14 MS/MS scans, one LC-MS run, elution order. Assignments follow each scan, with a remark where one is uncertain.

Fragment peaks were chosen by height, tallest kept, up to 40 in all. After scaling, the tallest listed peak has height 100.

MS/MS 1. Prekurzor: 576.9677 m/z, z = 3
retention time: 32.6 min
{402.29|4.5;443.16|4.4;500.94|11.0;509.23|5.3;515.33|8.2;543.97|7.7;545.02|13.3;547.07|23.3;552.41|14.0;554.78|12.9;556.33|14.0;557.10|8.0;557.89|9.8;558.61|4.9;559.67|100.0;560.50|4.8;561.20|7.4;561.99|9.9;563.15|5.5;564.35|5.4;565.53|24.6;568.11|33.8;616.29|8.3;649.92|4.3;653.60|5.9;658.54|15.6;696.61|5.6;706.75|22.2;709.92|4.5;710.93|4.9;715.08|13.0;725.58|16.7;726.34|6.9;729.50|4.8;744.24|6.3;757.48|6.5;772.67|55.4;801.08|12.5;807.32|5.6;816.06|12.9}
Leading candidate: K[Carbamidomethyl]DGEEIDKNQINIR
Chance of being right: 0.35
Competing matches: [Carbamidomethyl]-KDGEEIDKNQINIR 0.20; KD[Carbamidomethyl]GEEIDKNQINIR 0.10; something unlisted 0.35
Localization is not certain.
Neutral mass: 1727.881 Da
Fragment annotation, taking the likeliest candidate:
{402.29|4.5 (y3);443.16|4.4 (none);500.94|11.0 (y8(2+));509.23|5.3 (none);515.33|8.2 (y4);543.97|7.7 (b9(2+));545.02|13.3 (none);547.07|23.3 (none);552.41|14.0 (none);554.78|12.9 (none);556.33|14.0 (none);557.10|8.0 (none);557.89|9.8 (none);558.61|4.9 (none);559.67|100.0 (none);560.50|4.8 (none);561.20|7.4 (none);561.99|9.9 (none);563.15|5.5 (none);564.35|5.4 (none);565.53|24.6 (none);568.11|33.8 (none);616.29|8.3 (b5);649.92|4.3 (none);653.60|5.9 (none);658.54|15.6 (none);696.61|5.6 (none);706.75|22.2 (none);709.92|4.5 (none);710.93|4.9 (none);715.08|13.0 (y12(2+));725.58|16.7 (none);726.34|6.9 (none);729.50|4.8 (b6);744.24|6.3 (none);757.48|6.5 (y6);772.67|55.4 (y13(2+));801.08|12.5 (none);807.32|5.6 (none);816.06|12.9 (none)}

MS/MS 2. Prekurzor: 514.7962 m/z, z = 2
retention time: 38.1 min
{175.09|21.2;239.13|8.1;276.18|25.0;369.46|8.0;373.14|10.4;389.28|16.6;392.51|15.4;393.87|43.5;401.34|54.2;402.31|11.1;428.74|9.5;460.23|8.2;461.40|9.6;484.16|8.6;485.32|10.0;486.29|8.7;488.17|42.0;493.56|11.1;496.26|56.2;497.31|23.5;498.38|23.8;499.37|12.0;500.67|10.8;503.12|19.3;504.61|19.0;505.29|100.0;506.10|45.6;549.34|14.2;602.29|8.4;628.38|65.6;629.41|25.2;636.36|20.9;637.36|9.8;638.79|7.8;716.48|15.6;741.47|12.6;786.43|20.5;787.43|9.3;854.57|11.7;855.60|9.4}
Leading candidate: [Carbamyl]-EDLARLLR
Chance of being right: 0.30
Competing matches: something unlisted 0.70
Neutral mass: 1027.578 Da
Fragment annotation:
{175.09|21.2 (y1);239.13|8.1 (none);276.18|25.0 (none);369.46|8.0 (none);373.14|10.4 (a3);389.28|16.6 (none);392.51|15.4 (none);393.87|43.5 (none);401.34|54.2 (y3 or b3);402.31|11.1 (none);428.74|9.5 (y7(2+));460.23|8.2 (none);461.40|9.6 (none);484.16|8.6 (none);485.32|10.0 (none);486.29|8.7 (none);488.17|42.0 (none);493.56|11.1 (none);496.26|56.2 (none);497.31|23.5 (none);498.38|23.8 (none);499.37|12.0 (none);500.67|10.8 (none);503.12|19.3 (none);504.61|19.0 (none);505.29|100.0 (none);506.10|45.6 (none);549.34|14.2 (none);602.29|8.4 (none);628.38|65.6 (y5 or b5);629.41|25.2 (none);636.36|20.9 (none);637.36|9.8 (none);638.79|7.8 (none);716.48|15.6 (none);741.47|12.6 (b6 or y6);786.43|20.5 (none);787.43|9.3 (none);854.57|11.7 (b7);855.60|9.4 (none)}

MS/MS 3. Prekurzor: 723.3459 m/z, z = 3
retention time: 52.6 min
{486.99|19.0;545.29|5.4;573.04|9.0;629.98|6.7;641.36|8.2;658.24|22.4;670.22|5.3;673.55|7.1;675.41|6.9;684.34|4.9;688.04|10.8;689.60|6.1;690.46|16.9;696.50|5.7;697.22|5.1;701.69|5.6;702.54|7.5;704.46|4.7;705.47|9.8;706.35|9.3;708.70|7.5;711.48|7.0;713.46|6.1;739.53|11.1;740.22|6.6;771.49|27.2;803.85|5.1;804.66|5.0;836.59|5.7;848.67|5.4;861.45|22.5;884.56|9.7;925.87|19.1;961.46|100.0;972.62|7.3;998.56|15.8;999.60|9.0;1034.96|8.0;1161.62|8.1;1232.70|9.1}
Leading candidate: VFAEN[Deamidated]EYGIGDPGETRDAVK
Chance of being right: 0.75
Competing matches: something unlisted 0.25
Neutral mass: 2167.016 Da
Fragment annotation:
{486.99|19.0 (y9(2+));545.29|5.4 (b5-NH3);573.04|9.0 (y11(2+));629.98|6.7 (none);641.36|8.2 (y18(3+));658.24|22.4 (y13(2+));670.22|5.3 (none);673.55|7.1 (none);675.41|6.9 (none);684.34|4.9 (none);688.04|10.8 (none);689.60|6.1 (none);690.46|16.9 (y19(3+));696.50|5.7 (none);697.22|5.1 (none);701.69|5.6 (none);702.54|7.5 (none);704.46|4.7 (none);705.47|9.8 (none);706.35|9.3 (none);708.70|7.5 (none);711.48|7.0 (none);713.46|6.1 (none);739.53|11.1 (y14(2+));740.22|6.6 (none);771.49|27.2 (none);803.85|5.1 (y15(2+));804.66|5.0 (none);836.59|5.7 (none);848.67|5.4 (none);861.45|22.5 (y16(2+));884.56|9.7 (none);925.87|19.1 (y17(2+));961.46|100.0 (y18(2+));972.62|7.3 (y9);998.56|15.8 (none);999.60|9.0 (none);1034.96|8.0 (y19(2+));1161.62|8.1 (none);1232.70|9.1 (none)}

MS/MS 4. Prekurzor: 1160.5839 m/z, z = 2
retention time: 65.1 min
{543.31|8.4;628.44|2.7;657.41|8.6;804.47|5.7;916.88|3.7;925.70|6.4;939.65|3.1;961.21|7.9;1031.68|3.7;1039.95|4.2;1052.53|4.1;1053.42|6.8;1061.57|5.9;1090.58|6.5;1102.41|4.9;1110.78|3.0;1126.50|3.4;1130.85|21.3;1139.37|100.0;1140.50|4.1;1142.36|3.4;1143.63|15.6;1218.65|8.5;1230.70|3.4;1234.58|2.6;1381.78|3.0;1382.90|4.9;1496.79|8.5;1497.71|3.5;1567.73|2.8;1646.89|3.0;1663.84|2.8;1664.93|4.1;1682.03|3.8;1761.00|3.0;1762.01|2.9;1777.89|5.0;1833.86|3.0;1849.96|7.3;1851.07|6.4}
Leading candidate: VVANSPANADYQER[Deamidated]FNPSVLK
Chance of being right: 0.90
Chemical formula: C102H158N28O34; Cleavages seen: 10 of 20; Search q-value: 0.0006; Neutral mass: 2319.153 Da
Fragment annotation:
{543.31|8.4 (y5);628.44|2.7 (none);657.41|8.6 (y6);804.47|5.7 (y7);916.88|3.7 (none);925.70|6.4 (y16(2+));939.65|3.1 (b10);961.21|7.9 (none);1031.68|3.7 (none);1039.95|4.2 (none);1052.53|4.1 (y19-H2O(2+));1053.42|6.8 (none);1061.57|5.9 (y19(2+));1090.58|6.5 (y9);1102.41|4.9 (none);1110.78|3.0 (none);1126.50|3.4 (none);1130.85|21.3 (none);1139.37|100.0 (none);1140.50|4.1 (none);1142.36|3.4 (none);1143.63|15.6 (none);1218.65|8.5 (y10);1230.70|3.4 (b12);1234.58|2.6 (none);1381.78|3.0 (y11);1382.90|4.9 (none);1496.79|8.5 (y12);1497.71|3.5 (y12 isotope);1567.73|2.8 (y13);1646.89|3.0 (b15-NH3);1663.84|2.8 (none);1664.93|4.1 (y14-NH3);1682.03|3.8 (none);1761.00|3.0 (none);1762.01|2.9 (none);1777.89|5.0 (b16);1833.86|3.0 (none);1849.96|7.3 (y16);1851.07|6.4 (y16 isotope)}

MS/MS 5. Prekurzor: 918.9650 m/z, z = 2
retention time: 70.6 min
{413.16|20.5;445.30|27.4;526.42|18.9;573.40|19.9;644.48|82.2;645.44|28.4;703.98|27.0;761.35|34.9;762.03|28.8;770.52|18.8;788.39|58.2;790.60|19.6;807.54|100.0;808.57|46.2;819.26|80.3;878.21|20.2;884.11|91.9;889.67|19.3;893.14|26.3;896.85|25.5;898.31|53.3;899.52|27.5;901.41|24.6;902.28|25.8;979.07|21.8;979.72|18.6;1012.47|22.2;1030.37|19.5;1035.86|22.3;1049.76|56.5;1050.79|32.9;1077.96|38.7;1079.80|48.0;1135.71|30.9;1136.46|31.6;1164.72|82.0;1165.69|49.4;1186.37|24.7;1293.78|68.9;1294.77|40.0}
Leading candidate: SIDDLEDELYAQK[Carbamidomethyl]LK
Chance of being right: 0.65
Competing matches: SIDDLEDELYAQKLK[Carbamidomethyl] 0.05; something unlisted 0.30
Localization is not certain.
Neutral mass: 1835.915 Da
Fragment annotation, taking the likeliest candidate:
{413.16|20.5 (b4-H2O);445.30|27.4 (y3);526.42|18.9 (b5-H2O);573.40|19.9 (y4);644.48|82.2 (y5);645.44|28.4 (y5 isotope);703.98|27.0 (y11(2+));761.35|34.9 (y12(2+));762.03|28.8 (none);770.52|18.8 (none);788.39|58.2 (b7);790.60|19.6 (y6-NH3);807.54|100.0 (y6);808.57|46.2 (y6 isotope);819.26|80.3 (y13(2+));878.21|20.2 (none);884.11|91.9 (none);889.67|19.3 (none);893.14|26.3 (none);896.85|25.5 (none);898.31|53.3 (none);899.52|27.5 (none);901.41|24.6 (none);902.28|25.8 (none);979.07|21.8 (none);979.72|18.6 (none);1012.47|22.2 (b9-H2O);1030.37|19.5 (b9);1035.86|22.3 (none);1049.76|56.5 (y8);1050.79|32.9 (y8 isotope);1077.96|38.7 (none);1079.80|48.0 (none);1135.71|30.9 (none);1136.46|31.6 (none);1164.72|82.0 (y9);1165.69|49.4 (y9 isotope);1186.37|24.7 (none);1293.78|68.9 (y10);1294.77|40.0 (y10 isotope)}

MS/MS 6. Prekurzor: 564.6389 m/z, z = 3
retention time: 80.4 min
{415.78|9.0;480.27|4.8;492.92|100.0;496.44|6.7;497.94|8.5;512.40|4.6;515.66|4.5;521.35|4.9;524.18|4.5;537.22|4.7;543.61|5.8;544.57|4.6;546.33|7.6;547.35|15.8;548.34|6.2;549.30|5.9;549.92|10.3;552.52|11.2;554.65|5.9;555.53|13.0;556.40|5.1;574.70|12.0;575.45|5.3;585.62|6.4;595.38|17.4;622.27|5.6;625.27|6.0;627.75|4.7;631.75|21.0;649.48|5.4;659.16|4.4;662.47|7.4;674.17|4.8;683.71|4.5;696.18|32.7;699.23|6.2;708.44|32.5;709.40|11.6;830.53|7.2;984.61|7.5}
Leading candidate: [Carbamidomethyl]-PQNVVLPGPAPWGFR
Chance of being right: 0.40
Competing matches: something unlisted 0.60
Neutral mass: 1690.895 Da
Fragment annotation:
{415.78|9.0 (y7(2+));480.27|4.8 (none);492.92|100.0 (y9(2+));496.44|6.7 (b4);497.94|8.5 (none);512.40|4.6 (none);515.66|4.5 (none);521.35|4.9 (none);524.18|4.5 (none);537.22|4.7 (none);543.61|5.8 (none);544.57|4.6 (none);546.33|7.6 (none);547.35|15.8 (y4-H2O);548.34|6.2 (none);549.30|5.9 (none);549.92|10.3 (none);552.52|11.2 (none);554.65|5.9 (none);555.53|13.0 (b11-H2O(2+));556.40|5.1 (none);574.70|12.0 (none);575.45|5.3 (none);585.62|6.4 (none);595.38|17.4 (b5);622.27|5.6 (none);625.27|6.0 (none);627.75|4.7 (none);631.75|21.0 (none);649.48|5.4 (none);659.16|4.4 (none);662.47|7.4 (y5);674.17|4.8 (none);683.71|4.5 (none);696.18|32.7 (none);699.23|6.2 (none);708.44|32.5 (b6);709.40|11.6 (b6 isotope);830.53|7.2 (y7);984.61|7.5 (y9)}

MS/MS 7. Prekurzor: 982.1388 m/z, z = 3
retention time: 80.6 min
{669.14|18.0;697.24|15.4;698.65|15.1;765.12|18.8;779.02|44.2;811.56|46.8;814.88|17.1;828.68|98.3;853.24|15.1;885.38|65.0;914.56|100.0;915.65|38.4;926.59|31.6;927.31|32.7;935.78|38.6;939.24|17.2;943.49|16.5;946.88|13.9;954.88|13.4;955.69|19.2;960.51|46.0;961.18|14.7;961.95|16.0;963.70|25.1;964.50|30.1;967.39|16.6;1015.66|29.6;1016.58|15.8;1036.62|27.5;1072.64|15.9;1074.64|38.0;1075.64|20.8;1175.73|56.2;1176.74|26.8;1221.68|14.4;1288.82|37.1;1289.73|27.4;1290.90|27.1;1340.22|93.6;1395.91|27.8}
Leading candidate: AGHPFM[Oxidation]WN[Deamidated]EHLGYVLTC[Carbamidomethyl]PSNLGTGLR
Chance of being right: 0.40
Competing matches: AGHPFM[Oxidation]WNEHLGYVLTC[Carbamidomethyl]PSNLGTGLR with an M+1 precursor 0.20; AGHP[Oxidation]FMWN[Deamidated]EHLGYVLTC[Carbamidomethyl]PSNLGTGLR 0.05; something unlisted 0.35
Neutral mass: 2943.395 Da
Fragment annotation, taking the likeliest candidate:
{669.14|18.0 (none);697.24|15.4 (none);698.65|15.1 (none);765.12|18.8 (none);779.02|44.2 (none);811.56|46.8 (none);814.88|17.1 (b21(3+));828.68|98.3 (none);853.24|15.1 (none);885.38|65.0 (b15(2+));914.56|100.0 (y9);915.65|38.4 (y9 isotope);926.59|31.6 (none);927.31|32.7 (none);935.78|38.6 (none);939.24|17.2 (none);943.49|16.5 (none);946.88|13.9 (none);954.88|13.4 (none);955.69|19.2 (none);960.51|46.0 (none);961.18|14.7 (none);961.95|16.0 (none);963.70|25.1 (none);964.50|30.1 (none);967.39|16.6 (none);1015.66|29.6 (none);1016.58|15.8 (none);1036.62|27.5 (none);1072.64|15.9 (none);1074.64|38.0 (y10);1075.64|20.8 (y10 isotope);1175.73|56.2 (y11);1176.74|26.8 (y11 isotope);1221.68|14.4 (b21(2+));1288.82|37.1 (y12);1289.73|27.4 (y12 isotope);1290.90|27.1 (none);1340.22|93.6 (y23(2+));1395.91|27.8 (none)}

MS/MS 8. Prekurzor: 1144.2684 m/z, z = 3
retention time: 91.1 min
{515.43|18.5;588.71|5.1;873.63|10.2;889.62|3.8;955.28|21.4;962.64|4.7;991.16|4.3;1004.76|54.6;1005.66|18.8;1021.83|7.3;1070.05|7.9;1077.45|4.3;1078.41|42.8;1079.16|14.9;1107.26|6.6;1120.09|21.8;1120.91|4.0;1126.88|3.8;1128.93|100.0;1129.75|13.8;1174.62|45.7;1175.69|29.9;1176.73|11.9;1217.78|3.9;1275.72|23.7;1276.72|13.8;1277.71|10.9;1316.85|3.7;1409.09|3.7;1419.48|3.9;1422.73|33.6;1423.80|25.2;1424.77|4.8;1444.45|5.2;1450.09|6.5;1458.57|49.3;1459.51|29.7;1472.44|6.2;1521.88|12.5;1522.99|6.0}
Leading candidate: IHKLVIAN[Deamidated]ALIEDEGEYVFTPDAYNVPLSAK
Chance of being right: 0.40
Competing matches: IHKLVIANALIEDEGEYVFTPDAYNVPLSAK with an M+1 precursor 0.30; something unlisted 0.30
Deamidation and a 13C precursor both add about 1 Da.
Neutral mass: 3429.783 Da
Fragment annotation, taking the likeliest candidate:
{515.43|18.5 (y5);588.71|5.1 (none);873.63|10.2 (b8-NH3 or y8-H2O);889.62|3.8 (none);955.28|21.4 (b17(2+));962.64|4.7 (y9);991.16|4.3 (none);1004.76|54.6 (b18(2+));1005.66|18.8 (none);1021.83|7.3 (none);1070.05|7.9 (none);1077.45|4.3 (none);1078.41|42.8 (b19(2+));1079.16|14.9 (none);1107.26|6.6 (none);1120.09|21.8 (b20-H2O(2+));1120.91|4.0 (none);1126.88|3.8 (none);1128.93|100.0 (b20(2+));1129.75|13.8 (none);1174.62|45.7 (y11);1175.69|29.9 (y11 isotope);1176.73|11.9 (none);1217.78|3.9 (none);1275.72|23.7 (y12);1276.72|13.8 (y12 isotope);1277.71|10.9 (none);1316.85|3.7 (b12);1409.09|3.7 (none);1419.48|3.9 (none);1422.73|33.6 (y13);1423.80|25.2 (y13 isotope);1424.77|4.8 (none);1444.45|5.2 (none);1450.09|6.5 (none);1458.57|49.3 (b26(2+));1459.51|29.7 (none);1472.44|6.2 (none);1521.88|12.5 (y14);1522.99|6.0 (y14 isotope)}

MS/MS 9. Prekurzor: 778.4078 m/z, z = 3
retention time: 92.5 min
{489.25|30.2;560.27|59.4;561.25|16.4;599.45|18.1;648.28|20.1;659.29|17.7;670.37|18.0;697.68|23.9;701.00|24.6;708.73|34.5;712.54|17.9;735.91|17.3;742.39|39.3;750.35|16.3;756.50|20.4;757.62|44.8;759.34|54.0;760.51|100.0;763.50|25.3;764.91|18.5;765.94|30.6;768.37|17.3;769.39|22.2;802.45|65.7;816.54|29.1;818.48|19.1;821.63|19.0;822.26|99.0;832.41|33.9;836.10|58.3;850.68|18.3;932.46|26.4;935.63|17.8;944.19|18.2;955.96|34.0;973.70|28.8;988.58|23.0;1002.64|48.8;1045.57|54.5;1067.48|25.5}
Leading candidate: SDVTHKQ[Deamidated]LSAFGEYVAEILPK
Chance of being right: 0.65
Competing matches: something unlisted 0.35
Neutral mass: 2332.202 Da
Fragment annotation:
{489.25|30.2 (none);560.27|59.4 (y10(2+));561.25|16.4 (none);599.45|18.1 (y5);648.28|20.1 (none);659.29|17.7 (none);670.37|18.0 (y6);697.68|23.9 (b19(3+));701.00|24.6 (none);708.73|34.5 (none);712.54|17.9 (y13(2+));735.91|17.3 (none);742.39|39.3 (none);750.35|16.3 (none);756.50|20.4 (none);757.62|44.8 (none);759.34|54.0 (none);760.51|100.0 (none);763.50|25.3 (none);764.91|18.5 (none);765.94|30.6 (none);768.37|17.3 (none);769.39|22.2 (none);802.45|65.7 (none);816.54|29.1 (none);818.48|19.1 (none);821.63|19.0 (none);822.26|99.0 (none);832.41|33.9 (b15(2+));836.10|58.3 (none);850.68|18.3 (none);932.46|26.4 (y8 or b17(2+));935.63|17.8 (none);944.19|18.2 (none);955.96|34.0 (none);973.70|28.8 (none);988.58|23.0 (none);1002.64|48.8 (none);1045.57|54.5 (b19(2+));1067.48|25.5 (none)}

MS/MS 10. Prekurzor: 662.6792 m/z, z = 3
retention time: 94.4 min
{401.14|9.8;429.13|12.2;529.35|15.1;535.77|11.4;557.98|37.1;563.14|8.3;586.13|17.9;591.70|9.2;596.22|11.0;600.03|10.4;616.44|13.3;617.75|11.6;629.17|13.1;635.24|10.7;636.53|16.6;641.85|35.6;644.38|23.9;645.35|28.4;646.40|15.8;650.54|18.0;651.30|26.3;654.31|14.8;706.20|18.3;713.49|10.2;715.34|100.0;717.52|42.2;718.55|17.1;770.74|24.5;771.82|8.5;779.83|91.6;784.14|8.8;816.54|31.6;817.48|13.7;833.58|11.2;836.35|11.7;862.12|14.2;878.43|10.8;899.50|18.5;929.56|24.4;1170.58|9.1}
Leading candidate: no reliable match
Neutral mass: 1985.016 Da

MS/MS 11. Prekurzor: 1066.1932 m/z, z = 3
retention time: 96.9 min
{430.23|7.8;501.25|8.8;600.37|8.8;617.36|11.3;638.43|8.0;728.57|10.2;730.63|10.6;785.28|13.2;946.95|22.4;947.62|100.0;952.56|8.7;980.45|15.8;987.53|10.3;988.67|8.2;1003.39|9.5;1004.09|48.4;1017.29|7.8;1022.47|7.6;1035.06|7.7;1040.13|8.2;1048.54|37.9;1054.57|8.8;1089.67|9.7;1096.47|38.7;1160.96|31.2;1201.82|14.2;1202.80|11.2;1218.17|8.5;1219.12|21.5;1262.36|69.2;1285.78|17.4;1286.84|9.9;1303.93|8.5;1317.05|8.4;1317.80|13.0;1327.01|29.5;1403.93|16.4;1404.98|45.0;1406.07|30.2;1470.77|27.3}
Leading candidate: EQEGTESDEGQLPQVLEELKDLQVAPGTR with an M+1 precursor
Chance of being right: 0.40
Competing matches: EQEGTESDEGQLPQVLEELKDLQ[Deamidated]VAPGTR 0.25; EQEGTESDEGQLPQ[Deamidated]VLEELKDLQVAPGTR 0.20; something unlisted 0.15
Neutral mass: 3195.558 Da (M+1 peak)
Fragment annotation, taking the likeliest candidate:
{430.23|7.8 (y4);501.25|8.8 (y5);600.37|8.8 (y6);617.36|11.3 (none);638.43|8.0 (none);728.57|10.2 (y7 or y13(2+));730.63|10.6 (none);785.28|13.2 (y14(2+));946.95|22.4 (y17(2+));947.62|100.0 (none);952.56|8.7 (none);980.45|15.8 (y27(3+));987.53|10.3 (none);988.67|8.2 (none);1003.39|9.5 (y18(2+));1004.09|48.4 (none);1017.29|7.8 (none);1022.47|7.6 (none);1035.06|7.7 (none);1040.13|8.2 (none);1048.54|37.9 (none);1054.57|8.8 (none);1089.67|9.7 (none);1096.47|38.7 (y20(2+));1160.96|31.2 (y21(2+));1201.82|14.2 (none);1202.80|11.2 (none);1218.17|8.5 (y22(2+));1219.12|21.5 (none);1262.36|69.2 (none);1285.78|17.4 (none);1286.84|9.9 (none);1303.93|8.5 (none);1317.05|8.4 (none);1317.80|13.0 (none);1327.01|29.5 (none);1403.93|16.4 (none);1404.98|45.0 (y26(2+));1406.07|30.2 (none);1470.77|27.3 (none)}

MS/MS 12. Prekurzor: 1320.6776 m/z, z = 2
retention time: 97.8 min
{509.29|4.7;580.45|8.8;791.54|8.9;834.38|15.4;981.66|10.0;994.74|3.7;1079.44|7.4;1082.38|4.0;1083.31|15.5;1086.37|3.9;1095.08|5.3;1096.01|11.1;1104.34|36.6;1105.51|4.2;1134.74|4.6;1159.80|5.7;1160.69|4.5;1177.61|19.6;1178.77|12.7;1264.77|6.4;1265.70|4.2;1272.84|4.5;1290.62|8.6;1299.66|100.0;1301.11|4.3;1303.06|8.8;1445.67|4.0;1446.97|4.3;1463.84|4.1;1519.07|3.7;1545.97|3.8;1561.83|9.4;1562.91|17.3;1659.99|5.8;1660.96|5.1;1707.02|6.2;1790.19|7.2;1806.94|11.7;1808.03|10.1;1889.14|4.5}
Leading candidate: TFGGAPGFSLGSPLSSPVFPR[Deamidated]AGFGTK
Chance of being right: 0.40
Competing matches: something unlisted 0.60
Neutral mass: 2639.341 Da
Fragment annotation:
{509.29|4.7 (y5);580.45|8.8 (y6);791.54|8.9 (none);834.38|15.4 (y8);981.66|10.0 (y9);994.74|3.7 (none);1079.44|7.4 (b12);1082.38|4.0 (none);1083.31|15.5 (none);1086.37|3.9 (none);1095.08|5.3 (none);1096.01|11.1 (none);1104.34|36.6 (y22(2+));1105.51|4.2 (none);1134.74|4.6 (none);1159.80|5.7 (none);1160.69|4.5 (none);1177.61|19.6 (y11);1178.77|12.7 (y11 isotope);1264.77|6.4 (y12);1265.70|4.2 (y12 isotope);1272.84|4.5 (none);1290.62|8.6 (none);1299.66|100.0 (none);1301.11|4.3 (none);1303.06|8.8 (none);1445.67|4.0 (b16-H2O);1446.97|4.3 (y14-H2O);1463.84|4.1 (b16);1519.07|3.7 (none);1545.97|3.8 (none);1561.83|9.4 (y15);1562.91|17.3 (none);1659.99|5.8 (b18);1660.96|5.1 (b18 isotope);1707.02|6.2 (none);1790.19|7.2 (none);1806.94|11.7 (b19);1808.03|10.1 (b19 isotope);1889.14|4.5 (y19-NH3)}

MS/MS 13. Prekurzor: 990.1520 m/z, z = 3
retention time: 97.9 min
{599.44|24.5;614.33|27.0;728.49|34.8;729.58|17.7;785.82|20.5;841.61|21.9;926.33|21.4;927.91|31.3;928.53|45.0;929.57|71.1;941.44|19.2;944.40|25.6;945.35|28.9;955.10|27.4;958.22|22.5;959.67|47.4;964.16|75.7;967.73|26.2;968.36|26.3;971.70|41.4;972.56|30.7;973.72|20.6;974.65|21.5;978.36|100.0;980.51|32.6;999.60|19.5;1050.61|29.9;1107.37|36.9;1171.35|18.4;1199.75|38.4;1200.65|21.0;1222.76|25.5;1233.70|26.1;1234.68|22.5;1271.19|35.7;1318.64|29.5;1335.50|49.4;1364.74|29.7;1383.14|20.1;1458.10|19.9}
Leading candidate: no reliable match
Neutral mass: 2967.434 Da

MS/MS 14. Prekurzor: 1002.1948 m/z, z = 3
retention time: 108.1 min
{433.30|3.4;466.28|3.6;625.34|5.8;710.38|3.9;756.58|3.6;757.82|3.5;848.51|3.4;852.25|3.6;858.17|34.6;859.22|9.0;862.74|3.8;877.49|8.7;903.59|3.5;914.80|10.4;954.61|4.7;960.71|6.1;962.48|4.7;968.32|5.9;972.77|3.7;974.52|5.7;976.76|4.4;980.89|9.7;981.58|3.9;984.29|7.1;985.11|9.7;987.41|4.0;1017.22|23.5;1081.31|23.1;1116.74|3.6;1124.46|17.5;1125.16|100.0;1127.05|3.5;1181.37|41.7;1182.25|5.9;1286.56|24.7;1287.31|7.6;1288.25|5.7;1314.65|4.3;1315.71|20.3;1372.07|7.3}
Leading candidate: FDLGPLLSEPLVLYN[Deamidated]QNLSNRPSFNR
Chance of being right: 0.30
Competing matches: FDLGPLLSEPLVLYNQNLSNRPSFN[Deamidated]R 0.15; FDLGPLLSEPLVLYNQNLSN[Deamidated]RPSFNR 0.15; FDLGPLLSEPLVLYNQN[Deamidated]LSNRPSFNR 0.10; something unlisted 0.30
Localization is not certain.
Neutral mass: 3003.563 Da
Fragment annotation, taking the likeliest candidate:
{433.30|3.4 (b4);466.28|3.6 (none);625.34|5.8 (b6-H2O);710.38|3.9 (none);756.58|3.6 (b7);757.82|3.5 (none);848.51|3.4 (none);852.25|3.6 (none);858.17|34.6 (y22(3+));859.22|9.0 (none);862.74|3.8 (y14(2+));877.49|8.7 (y23(3+));903.59|3.5 (none);914.80|10.4 (y24(3+));954.61|4.7 (b9-H2O);960.71|6.1 (none);962.48|4.7 (none);968.32|5.9 (none);972.77|3.7 (none);974.52|5.7 (none);976.76|4.4 (none);980.89|9.7 (none);981.58|3.9 (none);984.29|7.1 (none);985.11|9.7 (none);987.41|4.0 (none);1017.22|23.5 (y17(2+));1081.31|23.1 (y18(2+));1116.74|3.6 (none);1124.46|17.5 (none);1125.16|100.0 (y19(2+));1127.05|3.5 (none);1181.37|41.7 (y20(2+));1182.25|5.9 (none);1286.56|24.7 (y22(2+));1287.31|7.6 (none);1288.25|5.7 (none);1314.65|4.3 (y11-H2O);1315.71|20.3 (none);1372.07|7.3 (y24(2+))}

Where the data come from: Material from Mus musculus was analysed. Proteolysis was carried out with trypsin. For these measurements the instrument was LTQ Orbitrap Elite and fragmentation was done by CID. The fragment scans are low resolution (about ±0.5 m/z).